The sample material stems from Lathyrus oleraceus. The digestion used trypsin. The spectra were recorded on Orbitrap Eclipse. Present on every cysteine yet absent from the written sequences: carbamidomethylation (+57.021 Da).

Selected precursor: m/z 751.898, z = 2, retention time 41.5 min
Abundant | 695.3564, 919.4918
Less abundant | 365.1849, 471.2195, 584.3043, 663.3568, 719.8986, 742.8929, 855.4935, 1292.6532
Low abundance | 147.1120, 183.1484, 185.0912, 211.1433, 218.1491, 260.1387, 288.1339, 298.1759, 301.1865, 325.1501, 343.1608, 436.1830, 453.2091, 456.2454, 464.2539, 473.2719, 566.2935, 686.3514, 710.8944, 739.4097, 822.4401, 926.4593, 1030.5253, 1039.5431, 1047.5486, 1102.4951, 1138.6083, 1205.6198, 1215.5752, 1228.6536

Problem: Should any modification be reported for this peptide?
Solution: Yes. What should be reported: oxidation on M13.

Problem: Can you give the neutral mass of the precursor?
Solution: The value is 1501.781 Da, the product of (m/z − 1.00728) and 2.

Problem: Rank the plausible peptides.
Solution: {"IPSGTQPGSTLVM[Oxidation]AK": "99%"}

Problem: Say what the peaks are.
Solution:
ion	m/z
y1+	147.1120
a2+	183.1484
int. PS	185.0912
b2+	211.1433
y2+	218.1491
b3+	298.1759
y3-CH4SO+	301.1865
int. PSGT	343.1608
y3+	365.1849
b5+	456.2454
y4+	464.2539
int. PSGTQ	471.2195
b6-H2O+	566.2935
b6+	584.3043
y14-CH4SO++	663.3568
y14-H2O++	686.3514
y14++	695.3564
precursor-CH4SO++	719.8986
precursor-H2O++	742.8929
y8+	822.4401
y9-CH4SO+	855.4935
y9+	919.4918
b10+	926.4593
y10-NH3+	1030.5253
b11+	1039.5431
y10+	1047.5486
b12+	1138.6083
y12+	1205.6198
y13-CH4SO+	1228.6536
y13+	1292.6532